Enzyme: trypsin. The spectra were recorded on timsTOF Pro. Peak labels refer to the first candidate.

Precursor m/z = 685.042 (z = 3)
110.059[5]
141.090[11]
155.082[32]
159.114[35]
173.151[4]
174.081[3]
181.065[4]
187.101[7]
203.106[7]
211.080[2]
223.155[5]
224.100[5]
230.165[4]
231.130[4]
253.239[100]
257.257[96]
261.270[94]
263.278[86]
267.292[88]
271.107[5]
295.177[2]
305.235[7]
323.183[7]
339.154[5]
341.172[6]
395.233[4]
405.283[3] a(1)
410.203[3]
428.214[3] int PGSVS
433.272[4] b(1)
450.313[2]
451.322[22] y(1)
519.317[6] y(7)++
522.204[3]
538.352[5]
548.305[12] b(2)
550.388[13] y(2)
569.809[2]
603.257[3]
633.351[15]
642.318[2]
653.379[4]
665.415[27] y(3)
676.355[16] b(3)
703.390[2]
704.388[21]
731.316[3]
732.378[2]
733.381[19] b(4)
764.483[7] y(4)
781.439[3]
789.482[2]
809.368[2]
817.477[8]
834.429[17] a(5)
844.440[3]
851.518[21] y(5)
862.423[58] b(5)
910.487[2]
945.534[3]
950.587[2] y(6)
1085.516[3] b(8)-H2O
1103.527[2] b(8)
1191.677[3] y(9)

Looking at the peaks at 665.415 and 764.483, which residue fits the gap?
A residue mass of 99.068, that of valine (V), matches the observed gap of 99.068.

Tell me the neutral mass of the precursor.
The expression (m/z − 1.00728) × 3 evaluates to 2052.104 Da.

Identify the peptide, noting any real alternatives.
[TMTpro]-QDQGEPGSVSVDVK[TMTpro] (99%)